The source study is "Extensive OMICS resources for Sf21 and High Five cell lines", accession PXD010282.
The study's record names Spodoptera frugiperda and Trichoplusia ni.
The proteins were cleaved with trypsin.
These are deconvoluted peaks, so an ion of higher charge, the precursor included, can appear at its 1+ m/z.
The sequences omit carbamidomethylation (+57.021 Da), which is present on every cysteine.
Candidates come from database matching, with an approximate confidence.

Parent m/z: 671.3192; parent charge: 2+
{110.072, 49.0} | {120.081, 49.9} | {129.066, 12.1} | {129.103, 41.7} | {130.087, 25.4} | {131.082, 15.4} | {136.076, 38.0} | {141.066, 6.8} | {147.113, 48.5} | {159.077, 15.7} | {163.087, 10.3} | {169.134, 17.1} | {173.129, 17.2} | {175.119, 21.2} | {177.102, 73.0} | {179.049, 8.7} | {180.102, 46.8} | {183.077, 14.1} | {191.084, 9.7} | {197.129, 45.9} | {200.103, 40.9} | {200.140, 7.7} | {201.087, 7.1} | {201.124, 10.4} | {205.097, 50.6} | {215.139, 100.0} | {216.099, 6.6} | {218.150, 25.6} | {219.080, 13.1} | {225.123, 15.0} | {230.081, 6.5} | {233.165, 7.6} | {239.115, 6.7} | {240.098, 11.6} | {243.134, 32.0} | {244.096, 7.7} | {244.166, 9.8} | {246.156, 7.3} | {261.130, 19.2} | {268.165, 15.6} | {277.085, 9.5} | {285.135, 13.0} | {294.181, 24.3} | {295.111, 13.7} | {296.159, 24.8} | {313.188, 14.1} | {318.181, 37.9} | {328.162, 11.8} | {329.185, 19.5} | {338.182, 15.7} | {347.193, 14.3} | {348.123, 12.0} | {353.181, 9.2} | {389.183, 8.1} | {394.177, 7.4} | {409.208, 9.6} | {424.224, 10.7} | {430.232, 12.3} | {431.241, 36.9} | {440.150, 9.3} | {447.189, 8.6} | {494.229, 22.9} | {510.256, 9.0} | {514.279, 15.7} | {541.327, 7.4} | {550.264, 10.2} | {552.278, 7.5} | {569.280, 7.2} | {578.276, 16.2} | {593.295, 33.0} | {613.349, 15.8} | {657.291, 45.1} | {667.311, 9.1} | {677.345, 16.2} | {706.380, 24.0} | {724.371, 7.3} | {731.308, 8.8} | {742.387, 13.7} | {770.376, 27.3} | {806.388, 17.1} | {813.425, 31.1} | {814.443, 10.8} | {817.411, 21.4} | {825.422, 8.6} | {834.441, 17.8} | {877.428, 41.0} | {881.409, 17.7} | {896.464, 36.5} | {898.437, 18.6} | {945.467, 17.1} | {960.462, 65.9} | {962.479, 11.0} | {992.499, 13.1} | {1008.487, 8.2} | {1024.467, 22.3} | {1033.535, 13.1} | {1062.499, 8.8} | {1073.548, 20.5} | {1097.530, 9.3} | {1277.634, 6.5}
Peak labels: 147.113 [y(1) +K], 294.181 [y(2) +F], 431.241 [y(3) +H], 578.276 [y(4) +M[Oxidation]], 677.345 [y(5) +V], 806.388 [y(6) +E], 877.428 [y(7) +A], 1024.467 [y(8) +M[Oxidation]], 569.280 [y(9) 2+ +I], 205.097 [b(2) +GF], 318.181 [b(3) +I], 129.103 [y(1)-H2O], 130.087 [y(1)-NH3], 514.279 [y(4)-CH4SO], 613.349 [y(5)-CH4SO], 742.387 [y(6)-CH4SO], 813.425 [y(7)-CH4SO], 960.462 [y(8)-CH4SO], 1073.548 [y(9)-CH4SO], 177.102 [a(2)], 348.123 [M[Oxidation]AE internal], 447.189 [M[Oxidation]AEV internal], 110.072 [imm(H)], 120.081 [imm(F)]
Likeliest peptide: GFIM[Oxidation]AEVM[Oxidation]HFK - 99%
Modified residues: oxidation on M4 and oxidation on M8
Error: -1.4 ppm
Intensity explained: 37%
Residues whose order the peaks leave open: G1-F2